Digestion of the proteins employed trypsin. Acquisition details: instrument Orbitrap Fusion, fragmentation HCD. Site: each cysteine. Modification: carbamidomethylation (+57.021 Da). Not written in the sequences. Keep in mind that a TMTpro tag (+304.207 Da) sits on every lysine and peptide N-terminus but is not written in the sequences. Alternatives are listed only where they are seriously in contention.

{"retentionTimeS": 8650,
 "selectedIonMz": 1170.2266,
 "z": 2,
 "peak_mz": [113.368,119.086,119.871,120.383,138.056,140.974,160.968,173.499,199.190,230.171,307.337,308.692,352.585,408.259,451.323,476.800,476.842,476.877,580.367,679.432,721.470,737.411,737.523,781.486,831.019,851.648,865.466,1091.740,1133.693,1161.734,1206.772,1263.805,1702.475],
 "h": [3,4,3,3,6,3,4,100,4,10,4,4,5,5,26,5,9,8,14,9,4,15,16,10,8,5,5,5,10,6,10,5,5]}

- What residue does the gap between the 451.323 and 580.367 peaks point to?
  A gap of 129.044 fits glutamate (E), residue mass 129.043.

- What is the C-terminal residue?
  Lysine [K].

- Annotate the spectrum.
  m/z 451.323: y1 +K
m/z 580.367: y2 +E
m/z 679.432: y3 +V
m/z 1133.693: y8
m/z 737.523: b1 +K
m/z 1091.740: b4 +ILQ
m/z 1206.772: b5 +D
m/z 1263.805: b6 +G
m/z 781.486: b9^2 +GLQ
m/z 831.019: b10^2 +V
m/z 1161.734: p-NH3^2

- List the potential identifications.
  1. KILQDGGLQVVEK 99%

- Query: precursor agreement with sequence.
  That is an error of -0.8 ppm, since the calculated m/z is 1170.2276.

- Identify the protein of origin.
  D-3-phosphoglycerate dehydrogenase (Phgdh, Q61753), residues 21 to 33.